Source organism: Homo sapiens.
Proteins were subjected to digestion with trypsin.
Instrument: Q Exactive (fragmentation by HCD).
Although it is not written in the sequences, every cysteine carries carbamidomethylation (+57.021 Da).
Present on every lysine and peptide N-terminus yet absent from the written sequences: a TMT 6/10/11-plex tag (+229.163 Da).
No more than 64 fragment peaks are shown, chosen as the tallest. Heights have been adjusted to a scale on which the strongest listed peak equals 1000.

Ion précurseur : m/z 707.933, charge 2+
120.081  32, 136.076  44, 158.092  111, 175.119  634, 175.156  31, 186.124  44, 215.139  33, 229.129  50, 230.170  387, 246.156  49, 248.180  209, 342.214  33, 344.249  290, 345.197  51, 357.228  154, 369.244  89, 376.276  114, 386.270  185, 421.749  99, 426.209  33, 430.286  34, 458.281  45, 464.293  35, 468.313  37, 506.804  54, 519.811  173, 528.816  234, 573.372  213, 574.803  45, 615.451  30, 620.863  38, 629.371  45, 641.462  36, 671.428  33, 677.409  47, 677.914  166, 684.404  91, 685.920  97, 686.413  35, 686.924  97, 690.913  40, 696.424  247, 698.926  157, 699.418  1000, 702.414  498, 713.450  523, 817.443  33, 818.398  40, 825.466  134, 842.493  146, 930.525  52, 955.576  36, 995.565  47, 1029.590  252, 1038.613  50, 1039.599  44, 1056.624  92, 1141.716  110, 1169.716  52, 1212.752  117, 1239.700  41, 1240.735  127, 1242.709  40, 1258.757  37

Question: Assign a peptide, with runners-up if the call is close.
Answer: RVLDELTLAR
Certainty: very high, 99%

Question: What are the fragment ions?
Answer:
- prec-NH3^2+, 699.418
- y1, 175.119
- b4, 713.450
- y6, 702.414
- cleaved tag, 230.170
- y9, 1029.590
- b4-NH3, 696.424
- b7^2+, 528.816
- y5, 573.372
- b1, 386.270
- b7-H2O^2+, 519.811
- prec-H2O^2+, 698.926
- b5, 842.493
- b5-NH3, 825.466
- b9, 1240.735
- a9, 1212.752
- y1-NH3, 158.092
- a8, 1141.716
- b5^2+, 421.749
- b7, 1056.624
- y6-H2O, 684.404
- b8, 1169.716
- y8, 930.525
- b7-H2O, 1038.613
- y2-NH3, 229.129
- y2, 246.156
- b7-NH3, 1039.599
- b2-NH3, 468.313
- b6, 955.576
- int. LT, 215.139
- y3-NH3, 342.214
- y7, 817.443

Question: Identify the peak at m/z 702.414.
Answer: m/z 702.414 corresponds to y6, i.e. the last 6 residues (ELTLAR), charge 1+.